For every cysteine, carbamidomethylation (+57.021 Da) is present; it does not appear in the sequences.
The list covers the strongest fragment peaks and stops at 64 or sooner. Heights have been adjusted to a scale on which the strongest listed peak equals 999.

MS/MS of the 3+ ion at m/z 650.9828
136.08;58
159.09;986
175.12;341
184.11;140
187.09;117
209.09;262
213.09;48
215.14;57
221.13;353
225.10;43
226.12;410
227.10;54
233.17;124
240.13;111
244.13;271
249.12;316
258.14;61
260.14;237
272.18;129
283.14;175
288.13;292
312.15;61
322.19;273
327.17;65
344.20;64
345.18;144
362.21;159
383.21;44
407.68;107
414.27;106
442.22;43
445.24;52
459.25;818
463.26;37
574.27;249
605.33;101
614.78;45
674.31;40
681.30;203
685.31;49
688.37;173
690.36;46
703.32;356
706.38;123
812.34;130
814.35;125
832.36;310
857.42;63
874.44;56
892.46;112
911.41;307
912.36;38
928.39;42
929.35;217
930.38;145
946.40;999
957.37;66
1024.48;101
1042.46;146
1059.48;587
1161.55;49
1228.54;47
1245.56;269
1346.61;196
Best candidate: DKTFLTWLNEEDHFR
Est. probability: 99%
Other possibilities: none
Chemical formula: C89H127N23O27; Monoisotopic mass: 1949.9272 Da; Precursor error: -0.3 ppm; Bonds covered: 12 of 14; Order not fixed by the main ion series: D1-K2, F4-L5
Fragment annotation:
m/z 159.09: imm W
m/z 175.12: y1
m/z 215.14: LT internal
m/z 221.13: TF-CO internal
m/z 226.12: b2-H2O
m/z 227.10: b2-NH3
m/z 244.13: b2
m/z 249.12: TF internal
m/z 260.14: TW-CO internal
m/z 288.13: TW internal
m/z 322.19: y2
m/z 327.17: b3-H2O
m/z 344.20: TFL-H2O internal
m/z 345.18: b3
m/z 362.21: TFL internal
m/z 407.68: y6-H2O²⁺
m/z 442.22: y3-NH3
m/z 459.25: y3
m/z 463.26: TFLT internal
m/z 574.27: y4
m/z 605.33: b5
m/z 614.78: y9-NH3²⁺
m/z 685.31: y5-H2O
m/z 688.37: b6-H2O
m/z 703.32: y5
m/z 706.38: b6
m/z 814.35: y6-H2O
m/z 832.36: y6
m/z 874.44: b7-H2O
m/z 892.46: b7
m/z 928.39: y7-H2O
m/z 946.40: y7
m/z 1042.46: y8-NH3
m/z 1059.48: y8
m/z 1228.54: y9-NH3
m/z 1245.56: y9
m/z 1346.61: y10

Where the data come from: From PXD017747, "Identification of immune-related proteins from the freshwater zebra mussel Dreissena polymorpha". The analysed material came from Dreissena polymorpha. Cleaved with trypsin. Note that the instrument was Q Exactive HF.